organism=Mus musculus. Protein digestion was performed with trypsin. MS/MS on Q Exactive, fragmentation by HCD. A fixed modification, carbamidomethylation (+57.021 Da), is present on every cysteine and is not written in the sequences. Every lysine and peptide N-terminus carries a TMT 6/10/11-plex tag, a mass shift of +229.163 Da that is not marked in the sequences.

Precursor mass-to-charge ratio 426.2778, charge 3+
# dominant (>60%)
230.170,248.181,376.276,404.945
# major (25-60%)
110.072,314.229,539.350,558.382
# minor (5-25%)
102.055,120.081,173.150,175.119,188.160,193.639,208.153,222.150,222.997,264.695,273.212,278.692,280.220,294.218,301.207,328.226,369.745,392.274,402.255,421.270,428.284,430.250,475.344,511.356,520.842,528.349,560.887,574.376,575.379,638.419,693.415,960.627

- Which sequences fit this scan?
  {"RGLVM(ox)VK": 0.99}

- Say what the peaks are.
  [(193.639, "b1²⁺"), (222.150, "b2²⁺"), (230.170, "whole tag"), (278.692, "b3²⁺"), (328.226, "b4²⁺"), (376.276, "y1"), (404.945, "prec-CH4SO³⁺"), (475.344, "y2"), (539.350, "b3-NH3"), (558.382, "y3-CH4SO"), (638.419, "b4-NH3")]

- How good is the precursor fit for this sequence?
  The theoretical m/z is 426.2774, which gives an error of +1.0 ppm.

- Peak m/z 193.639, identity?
  m/z 193.639: b1²⁺, the first residue (R), charge 2+.

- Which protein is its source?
  Elongation factor Tu, mitochondrial (Tufm, Q8BFR5), residues 336 to 342.